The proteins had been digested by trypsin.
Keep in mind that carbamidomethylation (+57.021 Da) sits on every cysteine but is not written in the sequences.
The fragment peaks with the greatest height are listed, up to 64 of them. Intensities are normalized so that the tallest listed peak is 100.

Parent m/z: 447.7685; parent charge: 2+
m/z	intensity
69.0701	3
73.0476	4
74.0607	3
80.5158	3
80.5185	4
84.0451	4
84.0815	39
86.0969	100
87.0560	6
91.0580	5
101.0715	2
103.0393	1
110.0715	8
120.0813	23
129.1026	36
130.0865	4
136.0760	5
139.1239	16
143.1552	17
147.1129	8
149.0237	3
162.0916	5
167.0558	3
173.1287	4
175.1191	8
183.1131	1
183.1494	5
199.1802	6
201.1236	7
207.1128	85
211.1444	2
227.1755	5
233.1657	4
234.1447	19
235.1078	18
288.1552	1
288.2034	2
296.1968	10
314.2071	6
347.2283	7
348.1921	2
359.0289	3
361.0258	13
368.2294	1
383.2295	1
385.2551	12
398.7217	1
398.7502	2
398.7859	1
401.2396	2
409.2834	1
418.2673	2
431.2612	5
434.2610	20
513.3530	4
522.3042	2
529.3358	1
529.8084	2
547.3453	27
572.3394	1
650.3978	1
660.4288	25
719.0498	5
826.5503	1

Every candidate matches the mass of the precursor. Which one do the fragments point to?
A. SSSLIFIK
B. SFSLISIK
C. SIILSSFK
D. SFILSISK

SFILSISK, choice D. In terms of matched b and y ions, the counts are 1 for A, 4 for B, 3 for C and 8 for D.

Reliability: firm, 99%
Marked peaks: 84.0815 imm. K-NH3, 86.0969 imm. L/I, 120.0813 imm. F, 129.1026 y1-H2O+, 130.0865 y1-NH3+, 147.1129 y1+, 173.1287 internal-LS-CO, 183.1131 internal-LS-H2O, 199.1802 internal-IL-CO, 201.1236 internal-LS, 207.1128 a2+, 227.1755 internal-IL, 234.1447 y2+, 235.1078 b2+, 288.1552 internal-SIS, 296.1968 internal-ILS-H2O, 314.2071 internal-ILS, 347.2283 y3+, 348.1921 b3+, 401.2396 internal-LSIS, 434.2610 y4+, 529.3358 y5-H2O+, 547.3453 y5+, 660.4288 y6+